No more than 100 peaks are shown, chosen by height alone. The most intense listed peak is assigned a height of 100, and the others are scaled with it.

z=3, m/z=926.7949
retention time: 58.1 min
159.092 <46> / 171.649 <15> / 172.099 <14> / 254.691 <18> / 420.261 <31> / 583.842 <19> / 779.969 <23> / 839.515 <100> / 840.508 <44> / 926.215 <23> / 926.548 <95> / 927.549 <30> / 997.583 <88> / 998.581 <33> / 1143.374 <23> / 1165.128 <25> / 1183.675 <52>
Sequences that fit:
- SSSTSPSGSATSGTITWWASPIAQVGVR, probability 60%
- other, probability 40%
Ions assigned: y8 at 839.515; y8++ at 420.261; y10 at 997.583; y11 at 1183.675; imm W at 159.092; y10 13C at 998.581

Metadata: The sample was taken from Ferrimicrobium acidiphilum DSM 19497. Conditions of this sample: strain: DSM 19497; material: cells. Enzyme: trypsin. Spectra from Orbitrap Fusion, fragmentation method HCD.